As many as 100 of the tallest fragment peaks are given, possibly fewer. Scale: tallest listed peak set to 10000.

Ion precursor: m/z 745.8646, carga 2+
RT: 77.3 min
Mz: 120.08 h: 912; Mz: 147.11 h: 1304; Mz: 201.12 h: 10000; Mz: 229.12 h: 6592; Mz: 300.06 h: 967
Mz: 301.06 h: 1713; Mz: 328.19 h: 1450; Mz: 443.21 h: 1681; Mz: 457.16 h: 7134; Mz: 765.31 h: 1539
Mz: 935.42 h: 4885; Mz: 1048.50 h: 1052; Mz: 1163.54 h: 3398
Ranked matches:
#1 DLVDLGIWDEGMK 0.99
Modified residues: none | Chemical formula: C66H103N15O22S | Precursor error: +1.6 ppm | Explained intensity: 75% | Backbone bonds with an ion: 6 of 12 | Protein's organism: Saccharomyces cerevisiae
Annotated peaks: y_1 at 147.11 | y_6 at 765.31 | y_8 at 935.42 | y_9 at 1048.50 | y_10 at 1163.54 | b_2 at 229.12 | b_3 at 328.19 | b_4 at 443.21 | a_2 at 201.12

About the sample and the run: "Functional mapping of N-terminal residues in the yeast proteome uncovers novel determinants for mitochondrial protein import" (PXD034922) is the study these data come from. The sample was obtained from Saccharomyces cerevisiae. Recorded for this sample: strain: BY4741; material: cells; genotype: ARD1-protein A tagged; treatment: bait Ard1p (NatA); extract: IgG affinity purification of translating ribosomes (sel-TRAP). Digestion enzyme: trypsin. Instrument: Q Exactive; fragmentation: HCD.